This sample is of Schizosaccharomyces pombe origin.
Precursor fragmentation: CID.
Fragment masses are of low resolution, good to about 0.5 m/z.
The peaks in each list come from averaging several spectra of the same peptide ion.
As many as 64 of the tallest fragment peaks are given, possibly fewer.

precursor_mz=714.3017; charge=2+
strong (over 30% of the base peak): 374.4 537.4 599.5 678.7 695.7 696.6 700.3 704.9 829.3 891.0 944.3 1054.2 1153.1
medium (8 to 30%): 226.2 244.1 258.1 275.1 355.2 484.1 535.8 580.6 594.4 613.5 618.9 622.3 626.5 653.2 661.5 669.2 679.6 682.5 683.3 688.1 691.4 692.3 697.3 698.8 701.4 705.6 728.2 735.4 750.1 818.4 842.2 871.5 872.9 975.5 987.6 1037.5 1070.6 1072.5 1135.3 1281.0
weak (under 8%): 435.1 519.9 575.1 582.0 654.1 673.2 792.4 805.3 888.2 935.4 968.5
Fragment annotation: 275.1 y2, 374.4 y3, 700.3 y5, 829.3 y6, 944.3 y7, 594.4 y9²⁺, 355.2 b3, 484.1 b4, 728.2 b6, 891.0 b7, 1054.2 b8, 258.1 y2-NH3, 683.3 y5-NH3, 582.0 b5-NH3, 1135.3 b9-H2O, 537.4 y4 or y8²⁺, 704.9 parent-H2O²⁺, 701.4 y5 M+1
Suggested sequence: E[Glu->pyro-Glu]ENEDEYYVQK, 99%
Explained intensity: 47%
Protein: Probable ADP-ribosylation factor-binding protein C1F3.05 (SPAC1F3.05, Q10410)
Location: 271-281
Species: Schizosaccharomyces pombe
Residues the ladder does not order: E1-E2, Q10-K11